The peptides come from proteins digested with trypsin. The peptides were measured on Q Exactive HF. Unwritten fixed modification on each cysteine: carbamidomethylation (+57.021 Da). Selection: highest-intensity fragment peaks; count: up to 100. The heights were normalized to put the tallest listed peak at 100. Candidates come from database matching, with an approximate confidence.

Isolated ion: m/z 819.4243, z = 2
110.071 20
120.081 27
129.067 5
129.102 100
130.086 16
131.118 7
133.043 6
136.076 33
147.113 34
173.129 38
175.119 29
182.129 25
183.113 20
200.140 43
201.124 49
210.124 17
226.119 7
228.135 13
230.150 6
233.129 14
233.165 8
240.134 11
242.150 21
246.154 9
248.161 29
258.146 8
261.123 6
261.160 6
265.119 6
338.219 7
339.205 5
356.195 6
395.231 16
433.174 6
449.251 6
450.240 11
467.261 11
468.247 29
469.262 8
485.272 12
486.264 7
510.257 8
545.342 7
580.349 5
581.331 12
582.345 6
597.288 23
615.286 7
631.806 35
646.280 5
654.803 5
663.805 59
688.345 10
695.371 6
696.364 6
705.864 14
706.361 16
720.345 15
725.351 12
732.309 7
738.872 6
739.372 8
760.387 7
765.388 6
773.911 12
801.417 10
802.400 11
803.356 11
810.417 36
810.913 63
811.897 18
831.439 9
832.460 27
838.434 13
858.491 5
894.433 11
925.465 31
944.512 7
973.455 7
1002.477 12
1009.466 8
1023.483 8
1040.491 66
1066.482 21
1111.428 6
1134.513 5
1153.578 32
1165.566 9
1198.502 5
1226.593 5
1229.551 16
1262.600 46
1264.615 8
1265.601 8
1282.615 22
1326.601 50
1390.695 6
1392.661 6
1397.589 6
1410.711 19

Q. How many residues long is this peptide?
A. Number of residues: 14.

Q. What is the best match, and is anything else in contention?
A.
- QVKEIN[+0.9840]SLQSDFTK	0.99

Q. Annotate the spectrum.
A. y1-H2O at 129.102 | y9 at 1040.491 | prec-NH3 2+ at 810.913 | int(SL) at 201.124 | a2 at 200.140 | int(SL-CO) at 173.129 | prec-H2O 2+ at 810.417 | y1 at 147.113 | y10 at 1153.578 | y8 at 925.465 | b4-NH3 at 468.247 | y2 at 248.161 | imm F at 120.081 | y5 at 597.288 | y11 at 1282.615 | int(LQ) at 242.150 | int(SL-H2O) at 183.113 | y12 at 1410.711 | b2-H2O at 210.124 | y12 2+ 13C at 706.361 | y1-NH3 at 130.086 | y3 at 395.231 | y12 2+ at 705.864 | b2 at 228.135 | y7 at 838.434 | b5-NH3 at 581.331 | b4 at 485.272 | y6 at 725.351 | b4-H2O at 467.261 | int(KE-H2O) at 240.134 | y11-NH3 at 1265.601 | y11-H2O at 1264.615 | int(KE) at 258.146 | y4 at 510.257 | b3-H2O at 338.219 | b6-H2O at 695.371 | b6-NH3 at 696.364 | y2-H2O at 230.150 | b12 at 1390.695 | b5-H2O at 580.349 | b11-NH3 at 1226.593 | b3-NH3 at 339.205

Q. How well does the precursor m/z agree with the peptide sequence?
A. Calculation gives m/z 819.4227, hence an error of +2.0 ppm.

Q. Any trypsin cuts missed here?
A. 1 left uncut: after K3.

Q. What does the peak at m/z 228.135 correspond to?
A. For m/z 228.135, the assignment is b2: the first 2 residues (QV), charge 1+.

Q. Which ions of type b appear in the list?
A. b2, b4 and b12.